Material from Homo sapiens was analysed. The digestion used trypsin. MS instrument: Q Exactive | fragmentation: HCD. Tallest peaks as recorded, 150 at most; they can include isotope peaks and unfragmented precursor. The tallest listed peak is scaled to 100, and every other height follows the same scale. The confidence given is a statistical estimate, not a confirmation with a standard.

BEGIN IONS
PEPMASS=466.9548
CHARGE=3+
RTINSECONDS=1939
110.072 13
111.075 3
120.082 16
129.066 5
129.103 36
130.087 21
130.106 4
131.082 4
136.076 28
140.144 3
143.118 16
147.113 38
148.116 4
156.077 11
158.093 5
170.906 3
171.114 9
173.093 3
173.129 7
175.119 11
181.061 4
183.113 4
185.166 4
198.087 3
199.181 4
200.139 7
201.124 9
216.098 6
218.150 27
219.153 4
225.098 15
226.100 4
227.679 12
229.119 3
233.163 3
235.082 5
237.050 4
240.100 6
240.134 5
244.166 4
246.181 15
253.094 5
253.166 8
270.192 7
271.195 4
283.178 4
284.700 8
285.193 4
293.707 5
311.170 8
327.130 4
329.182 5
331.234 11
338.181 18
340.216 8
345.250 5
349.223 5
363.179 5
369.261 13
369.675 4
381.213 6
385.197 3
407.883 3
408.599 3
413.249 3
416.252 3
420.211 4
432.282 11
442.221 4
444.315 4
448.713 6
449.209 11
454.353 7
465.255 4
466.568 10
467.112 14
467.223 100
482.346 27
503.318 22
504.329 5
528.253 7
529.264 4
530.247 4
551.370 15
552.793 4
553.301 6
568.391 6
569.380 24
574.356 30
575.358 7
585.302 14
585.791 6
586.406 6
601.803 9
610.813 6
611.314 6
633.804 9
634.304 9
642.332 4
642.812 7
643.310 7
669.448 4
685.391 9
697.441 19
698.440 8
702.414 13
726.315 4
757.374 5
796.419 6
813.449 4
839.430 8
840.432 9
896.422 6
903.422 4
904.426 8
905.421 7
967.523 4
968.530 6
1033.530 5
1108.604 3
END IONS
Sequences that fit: {"IRVLSQQAASVVK": "99%"}
Mods: none | Chemical formula: C61H111N19O18 | Mass error: +5.1 ppm | From protein: Adenylosuccinate lyase (ADSL, P30566) | Order taken from the database: I1-R2
Explained peaks: 129.103: y_1-H2O, 130.087: y_1-NH3, 130.106: y_1-H2O+i, 147.113: y_1, 148.116: y_1+i, 173.129: y_3^2, 233.163: b_4-NH3^2, 246.181: y_2, 253.166: b_2-NH3, 270.192: b_2, 285.193: b_5^2, 311.170: internal LSQ-H2O, 329.182: internal LSQ, 340.216: b_6-H2O^2, 345.250: y_3, 349.223: b_6^2, 369.261: b_3, 413.249: b_7^2, 432.282: y_4, 454.353: a_4, 482.346: b_4, 503.318: y_5, 551.370: b_5-H2O, 569.380: b_5, 574.356: y_6, 575.358: y_6+i, 685.391: y_7-NH3, 697.441: b_6, 698.440: b_6+i, 702.414: y_7, 813.449: y_8-NH3